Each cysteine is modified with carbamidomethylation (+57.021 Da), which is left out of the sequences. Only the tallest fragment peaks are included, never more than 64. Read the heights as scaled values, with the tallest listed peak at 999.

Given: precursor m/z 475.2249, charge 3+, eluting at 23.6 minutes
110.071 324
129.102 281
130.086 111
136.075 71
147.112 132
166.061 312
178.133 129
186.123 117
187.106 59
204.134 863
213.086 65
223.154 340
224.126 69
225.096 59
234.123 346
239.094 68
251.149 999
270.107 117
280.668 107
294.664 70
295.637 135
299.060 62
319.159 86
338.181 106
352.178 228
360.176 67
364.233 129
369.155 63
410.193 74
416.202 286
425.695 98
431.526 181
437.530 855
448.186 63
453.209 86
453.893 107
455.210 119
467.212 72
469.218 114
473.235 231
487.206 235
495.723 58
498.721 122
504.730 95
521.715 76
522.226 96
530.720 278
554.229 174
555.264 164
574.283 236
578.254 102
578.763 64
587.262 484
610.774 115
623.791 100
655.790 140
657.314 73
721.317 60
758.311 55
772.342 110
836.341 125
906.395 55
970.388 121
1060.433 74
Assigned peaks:
ion	m/z
y1 +K	147.11
y2 +G	204.13
y3 +D	319.16
y5 +GP	473.24
y6 +T	574.28
y7 +M(+15.99)	721.32
y8 +D	836.34
y9 2+ +H	487.21
y10 +S	1060.43
y10 2+	530.72
y11 2+ +I	587.26
y12 2+ +H	655.79
y12 3+	437.53
b2 +LH	251.15
b3 +I	364.23
b5 2+ +SH	294.66
b6 2+ +D	352.18
b7 2+ +M(+15.99)	425.70
b9 2+ +TG	504.73
b11 2+ +PD	610.77
y1-H2O	129.10
y1-NH3	130.09
y2-H2O	186.12
y2-NH3	187.11
y7-CH4SO	657.31
y8-CH4SO	772.34
y10-CH4SO 2+	498.72
y10-H2O 2+	521.72
y11-CH4SO 2+	555.26
y11-H2O 2+	578.25
y12-CH4SO 2+	623.79
b8-H2O 2+	467.21
b9-H2O 2+	495.72
a2	223.15
prec-CH4SO 3+	453.89
prec-H2O 3+	469.22
internal PD	213.09
internal SH	225.10
internal GPD	270.11
internal HIS	338.18
internal ISHD	453.21
immonium H	110.07
Peptide candidates:
1) LHISHDM(+15.99)TGPDGK | 0.99
Formula: C59H94N18O21S
Error: -2.3 ppm
Intensity explained: 75%
Bond coverage: 12 of 12
Species: Homo sapiens
Precursor neutral mass: 1422.653 Da
Residues whose order the peaks leave open: none

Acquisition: Source species: Homo sapiens. Protein cleavage by trypsin. The spectra were recorded with HCD fragmentation.